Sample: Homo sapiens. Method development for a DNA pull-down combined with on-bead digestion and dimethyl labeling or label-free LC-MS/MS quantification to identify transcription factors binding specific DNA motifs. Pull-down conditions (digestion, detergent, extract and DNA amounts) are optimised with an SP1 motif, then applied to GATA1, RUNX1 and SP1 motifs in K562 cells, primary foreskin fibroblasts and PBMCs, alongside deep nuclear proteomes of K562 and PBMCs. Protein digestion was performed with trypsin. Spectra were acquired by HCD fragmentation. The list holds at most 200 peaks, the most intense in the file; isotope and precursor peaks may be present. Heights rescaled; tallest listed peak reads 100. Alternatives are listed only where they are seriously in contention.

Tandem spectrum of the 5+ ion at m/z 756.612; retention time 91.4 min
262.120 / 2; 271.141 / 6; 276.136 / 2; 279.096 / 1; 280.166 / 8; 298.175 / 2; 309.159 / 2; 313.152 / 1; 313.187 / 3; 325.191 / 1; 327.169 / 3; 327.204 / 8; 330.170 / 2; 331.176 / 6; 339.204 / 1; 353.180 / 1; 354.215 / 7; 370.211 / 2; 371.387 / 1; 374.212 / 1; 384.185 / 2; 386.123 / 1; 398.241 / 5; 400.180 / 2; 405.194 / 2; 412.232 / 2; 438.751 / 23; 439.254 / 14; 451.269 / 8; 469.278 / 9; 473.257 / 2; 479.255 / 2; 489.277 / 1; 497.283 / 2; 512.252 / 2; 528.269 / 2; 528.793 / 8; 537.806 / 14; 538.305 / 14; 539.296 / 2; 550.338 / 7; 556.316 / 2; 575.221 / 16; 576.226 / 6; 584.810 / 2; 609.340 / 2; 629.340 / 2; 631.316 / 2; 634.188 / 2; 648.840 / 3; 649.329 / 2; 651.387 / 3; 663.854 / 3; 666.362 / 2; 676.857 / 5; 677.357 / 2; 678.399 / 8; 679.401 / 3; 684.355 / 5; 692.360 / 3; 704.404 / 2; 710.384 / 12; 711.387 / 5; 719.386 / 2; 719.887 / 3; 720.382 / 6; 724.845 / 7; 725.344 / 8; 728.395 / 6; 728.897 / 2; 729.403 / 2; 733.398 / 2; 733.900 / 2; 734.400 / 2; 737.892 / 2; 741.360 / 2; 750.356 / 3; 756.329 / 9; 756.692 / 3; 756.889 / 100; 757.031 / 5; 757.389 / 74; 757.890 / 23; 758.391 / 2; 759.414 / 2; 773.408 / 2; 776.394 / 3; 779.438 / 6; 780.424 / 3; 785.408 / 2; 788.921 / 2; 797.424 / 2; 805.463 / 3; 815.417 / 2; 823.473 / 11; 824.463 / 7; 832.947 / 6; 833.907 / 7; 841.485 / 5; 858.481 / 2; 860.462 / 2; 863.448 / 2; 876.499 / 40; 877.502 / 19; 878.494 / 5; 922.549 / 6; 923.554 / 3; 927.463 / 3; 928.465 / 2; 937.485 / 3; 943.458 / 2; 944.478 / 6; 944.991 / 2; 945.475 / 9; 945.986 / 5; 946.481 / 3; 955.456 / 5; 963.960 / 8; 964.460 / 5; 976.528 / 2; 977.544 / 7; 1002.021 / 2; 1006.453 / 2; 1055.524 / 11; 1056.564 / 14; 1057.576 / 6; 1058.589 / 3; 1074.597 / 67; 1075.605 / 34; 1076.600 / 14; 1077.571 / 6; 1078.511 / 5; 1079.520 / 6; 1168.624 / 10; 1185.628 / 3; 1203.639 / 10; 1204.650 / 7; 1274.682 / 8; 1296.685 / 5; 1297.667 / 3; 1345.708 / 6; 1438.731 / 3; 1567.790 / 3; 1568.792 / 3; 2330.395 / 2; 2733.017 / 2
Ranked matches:
#1 VVQAASATLPTVPQKPSQNFQIQAAEPTPTQVYIR: 90%
Modified residues: none
Elemental formula: C169H272N46O52
Calculated monoisotopic mass: 3778.0054 Da
Backbone bonds with an ion: 16 of 34
From protein: Transcription factor Sp2 (SP2, Q02086)
Protein positions: 323-357
Protein's organism: Homo sapiens
Neutral mass: 3778.024 Da
Residues whose order the peaks leave open: V1-Q3, A7-T8, P10-Q23, Y33-R35
Fragment ions: 262.120 int NF, 271.141 int QAA, 276.136 int FQ, 280.166 int PTV-H2O, 298.175 int PTV, 309.159 int PTQ-H2O, 313.152 int PSQ, 313.187 int KPS, 325.191 int VPQ, 327.169 int PTQ, 327.204 b3, 354.215 int PQK, 370.211 int QIQ, 398.241 b4, 438.751 y7^2+, 439.254 y7^2+ iso1, 451.269 y3, 469.278 b5, 489.277 y8^2+, 528.793 y9-H2O^2+, 537.806 y9^2+, 538.305 b6-H2O, 550.338 y4, 556.316 b6, 609.340 b7-H2O, 651.387 int PTVPQK, 666.362 int PQKPSQ, 678.399 y5, 679.401 y5 iso1, 710.384 b8-H2O, 711.387 b8-H2O iso1, 728.395 b8, 729.403 b8 iso1, 779.438 y6, 823.473 b9-H2O, 824.463 b9-NH3, 841.485 b9, 858.481 y7-H2O, 876.499 y7, 877.502 y7 iso1, 977.544 y8, 1074.597 y9, 1075.605 y9 iso1, 1076.600 y9 iso2, 1185.628 y10-H2O, 1203.639 y10, 1204.650 y10 iso1, 1274.682 y11, 1345.708 y12